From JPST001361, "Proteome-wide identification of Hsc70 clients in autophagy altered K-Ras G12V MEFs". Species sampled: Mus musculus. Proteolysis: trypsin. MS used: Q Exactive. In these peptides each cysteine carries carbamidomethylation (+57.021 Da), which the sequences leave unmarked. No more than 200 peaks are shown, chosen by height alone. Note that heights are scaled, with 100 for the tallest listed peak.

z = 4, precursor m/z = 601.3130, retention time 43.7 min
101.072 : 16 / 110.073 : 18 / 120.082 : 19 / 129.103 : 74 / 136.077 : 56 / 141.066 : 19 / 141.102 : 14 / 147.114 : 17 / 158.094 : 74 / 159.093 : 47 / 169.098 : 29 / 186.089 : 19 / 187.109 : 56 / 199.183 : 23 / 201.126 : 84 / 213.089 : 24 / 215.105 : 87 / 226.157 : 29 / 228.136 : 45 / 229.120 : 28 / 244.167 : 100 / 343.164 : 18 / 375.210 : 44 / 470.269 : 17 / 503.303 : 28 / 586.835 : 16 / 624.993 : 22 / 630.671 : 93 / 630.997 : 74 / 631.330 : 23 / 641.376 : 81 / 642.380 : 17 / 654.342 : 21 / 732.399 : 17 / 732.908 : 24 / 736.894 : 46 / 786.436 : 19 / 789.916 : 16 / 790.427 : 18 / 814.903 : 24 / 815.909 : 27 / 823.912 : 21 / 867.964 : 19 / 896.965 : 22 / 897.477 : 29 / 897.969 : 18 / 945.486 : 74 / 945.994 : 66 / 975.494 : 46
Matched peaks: y(1) at 147.114 | y(2) at 244.167 | y(3) at 375.210 | y(4) at 503.303 | y(7)++ at 470.269 | y(12)++ at 732.399 | y(13)++ at 789.916 | y(15)++ at 896.965 | y(16)++ at 945.486 | y(16)+++ at 630.671 | y(17)+++ at 654.342 | b(2) at 215.105 | y(1)-H2O at 129.103 | y(2)-H2O at 226.157 | a(2) at 187.109 | int. DIN at 343.164 | imm H at 110.073 | imm W at 159.093 | y(16)++ isotope at 945.994
Sequence: VDINAPDVDVRGPDWHLKMPK, 99%
Mods: none | Elemental formula: C107H168N30O31S | Calculated mass: 2401.2212 Da | Cleavages seen: 11 of 20 | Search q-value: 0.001 | From protein: AHNAK nucleoprotein (Ahnak, E9Q616) | Protein's organism: Mus musculus